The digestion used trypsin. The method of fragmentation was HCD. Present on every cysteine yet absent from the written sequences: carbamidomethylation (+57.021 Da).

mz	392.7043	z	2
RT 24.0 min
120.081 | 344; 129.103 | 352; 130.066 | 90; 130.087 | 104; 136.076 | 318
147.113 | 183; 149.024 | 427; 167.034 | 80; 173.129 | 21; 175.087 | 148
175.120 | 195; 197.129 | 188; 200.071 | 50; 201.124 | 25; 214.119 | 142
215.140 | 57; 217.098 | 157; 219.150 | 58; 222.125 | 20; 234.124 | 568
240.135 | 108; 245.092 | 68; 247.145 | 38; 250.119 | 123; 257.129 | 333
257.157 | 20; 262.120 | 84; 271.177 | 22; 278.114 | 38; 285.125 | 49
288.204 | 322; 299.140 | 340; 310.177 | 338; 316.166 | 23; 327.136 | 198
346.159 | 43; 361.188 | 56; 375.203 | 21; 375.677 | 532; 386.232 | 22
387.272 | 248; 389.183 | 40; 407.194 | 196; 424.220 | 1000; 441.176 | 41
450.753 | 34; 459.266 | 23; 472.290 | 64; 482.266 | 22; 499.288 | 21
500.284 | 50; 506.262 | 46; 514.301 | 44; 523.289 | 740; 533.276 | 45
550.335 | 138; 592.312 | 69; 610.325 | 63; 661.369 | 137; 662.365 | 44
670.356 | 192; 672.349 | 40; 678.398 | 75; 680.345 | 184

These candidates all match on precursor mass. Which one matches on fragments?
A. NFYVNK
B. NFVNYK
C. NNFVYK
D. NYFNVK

Choose B, NFVNYK. Matching the b and y ions to the spectrum gives 4 for A, 7 for B, 3 for C and 3 for D.

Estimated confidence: 0.99
Peak identities:
120.08: immonium F
129.10: y1-H2O
130.09: y1-NH3
136.08: immonium Y
147.11: y1
214.12: int(VN)
219.15: int(FV-CO)
234.12: a2
245.09: b2-NH3
247.15: int(FV)
250.12: int(NY-CO)
262.12: b2
278.11: int(NY)
310.18: y2
361.19: b3
407.19: y3-NH3
424.22: y3
506.26: y4-NH3
523.29: y4
670.36: y5